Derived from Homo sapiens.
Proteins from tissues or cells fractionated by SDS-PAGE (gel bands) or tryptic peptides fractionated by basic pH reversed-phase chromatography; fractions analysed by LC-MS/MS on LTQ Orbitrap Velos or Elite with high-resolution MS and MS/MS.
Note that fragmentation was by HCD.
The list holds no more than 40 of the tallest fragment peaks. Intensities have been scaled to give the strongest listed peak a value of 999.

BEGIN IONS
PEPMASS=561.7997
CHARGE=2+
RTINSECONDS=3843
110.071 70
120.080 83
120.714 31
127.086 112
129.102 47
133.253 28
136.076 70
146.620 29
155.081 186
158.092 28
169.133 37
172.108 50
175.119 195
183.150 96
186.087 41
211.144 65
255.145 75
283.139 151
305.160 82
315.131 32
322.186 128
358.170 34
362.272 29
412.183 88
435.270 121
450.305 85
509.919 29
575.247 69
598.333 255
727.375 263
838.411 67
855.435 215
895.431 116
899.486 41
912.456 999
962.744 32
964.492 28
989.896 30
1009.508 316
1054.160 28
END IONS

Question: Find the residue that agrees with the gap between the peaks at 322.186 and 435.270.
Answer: Spacing 113.084 -> leucine or isoleucine (L/I), residue mass 113.084.

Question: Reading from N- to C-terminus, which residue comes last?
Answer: Arginine, symbol R.

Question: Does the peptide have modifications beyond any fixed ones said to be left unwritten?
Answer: Modifications to report: none.

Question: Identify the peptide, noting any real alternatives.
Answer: IPGQEYIFR
Assignment confidence: near certain, 99%
Close rivals: none close

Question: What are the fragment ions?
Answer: y_1 175.119; y_2 322.186; y_3 435.270; y_4 598.333; y_5 727.375; y_6 855.435; y_7 912.456; y_8 1009.508; b_2 211.144; y_1-NH3 158.092; y_2-NH3 305.160; y_6-NH3 838.411; y_7-NH3 895.431; a_2 183.150; internal PG-CO 127.086; internal PG 155.081; internal GQ 186.087; internal PGQ 283.139; internal GQE 315.131; internal PGQE 412.183; internal PGQEY 575.247; imm(F) 120.080; imm(Y) 136.076

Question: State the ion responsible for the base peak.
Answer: m/z 912.456 = y_7; the last 7 residues (GQEYIFR), charge 1+.

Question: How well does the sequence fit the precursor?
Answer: We calculate m/z 561.8007, so the error is -1.9 ppm.